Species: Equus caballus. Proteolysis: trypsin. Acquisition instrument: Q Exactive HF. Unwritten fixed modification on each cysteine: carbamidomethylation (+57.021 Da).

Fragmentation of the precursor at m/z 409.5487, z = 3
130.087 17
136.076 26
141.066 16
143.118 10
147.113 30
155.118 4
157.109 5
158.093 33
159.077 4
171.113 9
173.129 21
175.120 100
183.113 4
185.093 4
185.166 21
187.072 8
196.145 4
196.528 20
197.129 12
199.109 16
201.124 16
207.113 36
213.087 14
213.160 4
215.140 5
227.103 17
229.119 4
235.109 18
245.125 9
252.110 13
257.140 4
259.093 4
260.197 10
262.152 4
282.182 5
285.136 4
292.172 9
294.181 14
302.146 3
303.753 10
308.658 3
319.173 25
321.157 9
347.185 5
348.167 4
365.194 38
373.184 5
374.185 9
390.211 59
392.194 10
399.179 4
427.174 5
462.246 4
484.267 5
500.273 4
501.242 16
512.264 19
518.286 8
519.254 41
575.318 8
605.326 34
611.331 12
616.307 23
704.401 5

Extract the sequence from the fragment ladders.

The precursor ion (m/z 409.5487, charge 3+) has a neutral mass of 1225.624 Da.

y fragments, read from the C-terminus, starting with one water and one proton (19.018):
y1 175.120: +156.102 = R
y2 262.152: +87.032 = S
y3 319.173: +57.021 = G
y4 390.211: +71.038 = A
y5 519.254: +129.043 = E
y6 616.307: +97.053 = P
Spacing between the final y ion and MH+: 610.32 = a gap (residues unknown)

b ions read from the N-terminal end; the starting point is a proton (1.007):
b? 365.194: +364.187 = a gap (residues unknown)
b? 512.264: +147.070 = F
b? 611.331: +99.067 = V

From these steps alone: [364.187 Da]FVPEAGSR.

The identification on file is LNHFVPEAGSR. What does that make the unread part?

- LNH: calculated 364.186, observed 364.187
Total: 1225.620 Da calculated, 1225.624 Da from the precursor.

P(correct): 99%
Marked peaks: 175.120 [y1]; 390.211 [y4]; 519.254 [y5]; 365.194 [b3]; 158.093 [y1-NH3]; 319.173 [y3]; 616.307 [y6]; 512.264 [b4]; 227.103 [internal PE]; 501.242 [y5-H2O]; 199.109 [internal PE-CO]; 252.110 [internal NH]; 197.129 [internal VP]; 611.331 [b5]; 245.125 [y2-NH3]; 347.185 [b3-H2O]; 484.267 [a4]; 373.184 [y4-NH3]; 157.109 [y1-H2O]; 348.167 [b3-NH3]; 285.136 [internal HF]; 399.179 [internal NHF]; 262.152 [y2]; 257.140 [internal HF-CO]; 302.146 [y3-NH3]; 308.658 [y6++]